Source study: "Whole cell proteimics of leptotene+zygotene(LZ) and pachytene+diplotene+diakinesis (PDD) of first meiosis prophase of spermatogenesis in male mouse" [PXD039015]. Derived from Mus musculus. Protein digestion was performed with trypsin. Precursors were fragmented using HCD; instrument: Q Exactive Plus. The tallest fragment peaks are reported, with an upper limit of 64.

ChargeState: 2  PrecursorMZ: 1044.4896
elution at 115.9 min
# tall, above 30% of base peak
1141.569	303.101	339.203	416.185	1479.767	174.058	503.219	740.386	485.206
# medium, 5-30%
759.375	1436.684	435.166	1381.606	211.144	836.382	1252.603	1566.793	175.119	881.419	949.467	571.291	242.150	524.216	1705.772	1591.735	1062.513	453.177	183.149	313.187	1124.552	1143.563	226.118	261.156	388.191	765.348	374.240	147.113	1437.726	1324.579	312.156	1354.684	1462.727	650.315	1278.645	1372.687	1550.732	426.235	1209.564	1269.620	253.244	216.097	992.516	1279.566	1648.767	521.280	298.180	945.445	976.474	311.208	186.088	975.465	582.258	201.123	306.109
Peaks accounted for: y1 +K 147.11, y4 +GLG 374.24, y5 +M(+15.99) 521.28, y6 +E 650.32, y7 +D 765.35, y8 +A 836.38, y9 +L 949.47, y12 +DTI 1278.65, y14 +GT 1436.68, b3 +FSW(+31.99) 453.18, b4 +A 524.22, b11 1252.60, y14-CH4SO 1372.69, b3-H2O 435.17
Candidates:
1. FSW(+31.99)AQGTDTILADEM(+15.99)GLGK, fairly confident
PTMs: dioxidation on W3 and oxidation on M15
Monoisotopic mass: 2086.9517 Da
Matched intensity: 17%
Bond coverage: 11 of 18
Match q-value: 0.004
Neutral mass: 2086.965 Da